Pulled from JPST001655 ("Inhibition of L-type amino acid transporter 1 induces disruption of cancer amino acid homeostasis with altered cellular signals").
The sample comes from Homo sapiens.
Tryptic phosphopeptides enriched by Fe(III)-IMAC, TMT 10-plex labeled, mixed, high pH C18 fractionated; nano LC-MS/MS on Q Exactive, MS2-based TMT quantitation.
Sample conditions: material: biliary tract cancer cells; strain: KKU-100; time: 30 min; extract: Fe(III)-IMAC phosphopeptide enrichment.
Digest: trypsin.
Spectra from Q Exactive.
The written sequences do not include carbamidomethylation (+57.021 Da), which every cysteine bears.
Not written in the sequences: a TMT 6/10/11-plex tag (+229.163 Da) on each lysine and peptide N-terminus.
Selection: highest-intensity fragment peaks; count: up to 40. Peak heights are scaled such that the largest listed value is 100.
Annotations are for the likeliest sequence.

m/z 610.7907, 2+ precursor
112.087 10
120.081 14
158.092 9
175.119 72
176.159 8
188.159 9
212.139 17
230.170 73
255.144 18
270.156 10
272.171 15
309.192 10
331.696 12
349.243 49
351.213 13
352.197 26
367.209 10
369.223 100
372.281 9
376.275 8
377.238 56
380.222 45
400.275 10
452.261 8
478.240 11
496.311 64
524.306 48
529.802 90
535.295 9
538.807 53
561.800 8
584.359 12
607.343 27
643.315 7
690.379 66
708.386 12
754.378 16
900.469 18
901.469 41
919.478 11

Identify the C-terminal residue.
Arginine, R.

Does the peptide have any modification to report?
Yes, oxidation on M3 and phosphorylation on T4.

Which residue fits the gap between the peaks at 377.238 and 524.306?
A residue mass of 147.068, that of phenylalanine (F), matches the observed gap of 147.068.

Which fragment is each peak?
369.223 = y3, 230.170 = tag ion, 175.119 = y1, 496.311 = a2, 377.238 = b1, 349.243 = a1, 524.306 = b2, 607.343 = b3-CH4SO, 352.197 = y3-NH3, 255.144 = y2-NH3, 754.378 = b4-H3PO4, 272.171 = y2, 120.081 = imm F, 351.213 = y3-H2O, 112.087 = imm R-NH3, 158.092 = y1-NH3, 452.261 = y4-H3PO4, 561.800 = prec-H3PO4^2+

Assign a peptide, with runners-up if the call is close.
1. FFM(+15.99)T(+79.97)PPR (99%)